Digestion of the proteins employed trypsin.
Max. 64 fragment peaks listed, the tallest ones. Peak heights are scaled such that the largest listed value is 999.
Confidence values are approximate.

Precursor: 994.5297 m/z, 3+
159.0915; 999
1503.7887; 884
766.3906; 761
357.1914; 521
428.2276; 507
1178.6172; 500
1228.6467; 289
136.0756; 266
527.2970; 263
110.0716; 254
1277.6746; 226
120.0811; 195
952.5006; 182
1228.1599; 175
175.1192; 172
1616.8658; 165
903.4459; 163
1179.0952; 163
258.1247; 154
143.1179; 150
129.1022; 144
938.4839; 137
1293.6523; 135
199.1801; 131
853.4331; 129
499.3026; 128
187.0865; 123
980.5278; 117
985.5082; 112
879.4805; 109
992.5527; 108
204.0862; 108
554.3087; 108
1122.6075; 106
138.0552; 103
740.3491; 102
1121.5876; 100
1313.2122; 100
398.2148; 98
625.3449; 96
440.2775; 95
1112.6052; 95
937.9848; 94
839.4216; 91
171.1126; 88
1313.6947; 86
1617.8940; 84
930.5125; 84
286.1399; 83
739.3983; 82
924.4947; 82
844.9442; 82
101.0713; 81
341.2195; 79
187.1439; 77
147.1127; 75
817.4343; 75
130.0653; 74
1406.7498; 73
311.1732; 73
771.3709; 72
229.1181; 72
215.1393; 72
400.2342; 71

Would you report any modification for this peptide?
No, nothing to report.

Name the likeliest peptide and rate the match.
GLWAVVNNAGVFHLPIDGELIPMSIYR
Estimated probability: 0.99
Other contenders: none found

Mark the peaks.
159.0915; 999 W immonium
1503.7887; 884 y13
766.3906; 761 y6
357.1914; 521 b3
428.2276; 507 b4
1178.6172; 500 y10
1228.6467; 289 b12
136.0756; 266 Y immonium
527.2970; 263 b5
110.0716; 254 H immonium
1277.6746; 226 y23^2+
120.0811; 195 F immonium
952.5006; 182 n/a
1228.1599; 175 y22^2+
175.1192; 172 y1
1616.8658; 165 y14
903.4459; 163 n/a
1179.0952; 163 n/a
258.1247; 154 WA internal
143.1179; 150 a2
129.1022; 144 n/a
938.4839; 137 n/a
1293.6523; 135 y11
199.1801; 131 n/a
853.4331; 129 n/a
499.3026; 128 a5
187.0865; 123 n/a
980.5278; 117 n/a
985.5082; 112 n/a
879.4805; 109 y7
992.5527; 108 y8
204.0862; 108 n/a
554.3087; 108 n/a
1122.6075; 106 n/a
138.0552; 103 n/a
740.3491; 102 n/a
1121.5876; 100 y9
1313.2122; 100 y24^2+
398.2148; 98 FHL internal
625.3449; 96 n/a
440.2775; 95 n/a
1112.6052; 95 n/a
937.9848; 94 n/a
839.4216; 91 n/a
171.1126; 88 b2
1313.6947; 86 b25-H2O^2+
1617.8940; 84 n/a
930.5125; 84 n/a
286.1399; 83 IDG internal
739.3983; 82 n/a
924.4947; 82 n/a
844.9442; 82 n/a
101.0713; 81 n/a
341.2195; 79 n/a
187.1439; 77 n/a
147.1127; 75 n/a
817.4343; 75 n/a
130.0653; 74 n/a
1406.7498; 73 y12
311.1732; 73 n/a
771.3709; 72 n/a
229.1181; 72 ID internal
215.1393; 72 n/a
400.2342; 71 a4

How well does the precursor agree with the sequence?
Theory gives m/z 994.5284; the error is then +1.3 ppm.